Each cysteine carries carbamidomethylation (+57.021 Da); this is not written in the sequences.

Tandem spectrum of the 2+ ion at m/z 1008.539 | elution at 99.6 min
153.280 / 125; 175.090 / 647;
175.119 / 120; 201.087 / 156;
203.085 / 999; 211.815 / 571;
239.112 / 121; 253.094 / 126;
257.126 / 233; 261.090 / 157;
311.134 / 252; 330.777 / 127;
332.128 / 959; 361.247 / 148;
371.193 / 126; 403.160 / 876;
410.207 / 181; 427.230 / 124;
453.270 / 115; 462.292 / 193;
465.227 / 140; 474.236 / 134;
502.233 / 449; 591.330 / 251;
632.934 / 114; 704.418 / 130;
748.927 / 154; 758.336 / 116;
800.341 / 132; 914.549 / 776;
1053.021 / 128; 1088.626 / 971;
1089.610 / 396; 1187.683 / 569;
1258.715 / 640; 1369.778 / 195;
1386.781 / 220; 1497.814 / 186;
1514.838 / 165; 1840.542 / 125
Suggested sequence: AMEAVQQAVSSPLLETTIK (0.99)
Matched intensity: 78%; Bonds covered: 13 of 18; Measured neutral mass: 2015.063 Da
Labelled peaks:
361.247	y3 +TIK
462.292	y4 +T
591.330	y5 +E
704.418	y6 +L
914.549	y8 +PL
1088.626	y10 +SS
1187.683	y11 +V
1258.715	y12 +A
1386.781	y13 +Q
1514.838	y14 +Q
203.085	b2 +AM
332.128	b3 +E
403.160	b4 +A
502.233	b5 +V
758.336	b7 +QQ
1369.778	y13-NH3
1497.814	y14-NH3
748.927	y14-H2O^2
175.090	a2
474.236	a5
201.087	internal EA
257.126	internal QQ
261.090	internal ME
371.193	internal VSSP
427.230	internal AVQQ
453.270	internal PLLE

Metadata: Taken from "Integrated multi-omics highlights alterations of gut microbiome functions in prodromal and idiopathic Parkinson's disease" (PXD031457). Recorded for this sample: organism: human gut metagenome; material: feces. The proteins had been digested by trypsin. Instrument: Q Exactive HF.